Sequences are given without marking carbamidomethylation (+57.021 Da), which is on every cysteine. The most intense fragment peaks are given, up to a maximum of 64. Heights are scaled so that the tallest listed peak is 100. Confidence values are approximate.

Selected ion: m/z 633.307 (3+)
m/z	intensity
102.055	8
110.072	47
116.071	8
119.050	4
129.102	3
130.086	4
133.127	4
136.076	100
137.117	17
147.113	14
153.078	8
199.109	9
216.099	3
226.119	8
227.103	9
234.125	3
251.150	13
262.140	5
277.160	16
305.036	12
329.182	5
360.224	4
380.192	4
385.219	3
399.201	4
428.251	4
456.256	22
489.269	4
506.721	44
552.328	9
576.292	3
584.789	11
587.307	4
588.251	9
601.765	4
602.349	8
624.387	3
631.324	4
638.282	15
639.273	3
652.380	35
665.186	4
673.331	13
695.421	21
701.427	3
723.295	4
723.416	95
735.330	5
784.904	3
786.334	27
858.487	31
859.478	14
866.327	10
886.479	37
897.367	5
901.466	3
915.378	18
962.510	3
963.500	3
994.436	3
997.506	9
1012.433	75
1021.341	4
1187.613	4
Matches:
1. RVEAPVAYPEGENSHDK [99%]
Chemical formula: C81H124N24O29
Calculated mass: 1896.8966 Da
Matched intensity: 73%
Bond coverage: 11 of 16
Protein's organism: Homo sapiens
Peak labels:
imm. E: 102.055
imm. H: 110.072
y1-H2O: 129.102
y1-NH3: 130.086
imm. Y: 136.076
y1: 147.113
int PE-CO: 199.109
int PE: 227.103
y2: 262.140
b5++: 277.160
b3: 385.219
y3: 399.201
b4: 456.256
y9++: 506.721
b11-H2O++: 576.292
y10++: 588.251
a6: 624.387
b6: 652.380
a7: 695.421
b7: 723.416
y7: 786.334
a8: 858.487
b8: 886.479
y8-H2O: 897.367
y8: 915.378
y9: 1012.433

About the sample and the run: The sample was prepared from Homo sapiens. The sample: material: cultured cells; method: SILAC triplex (light, medium, heavy), Q Exactive HCD DDA; mixed cell types: embryonic stem cells, embryonic stem cell-derived MSC, bone marrow-derived MSC; extract: nuclear protein fraction; fraction: 3. enzyme=trypsin. The method of fragmentation was HCD.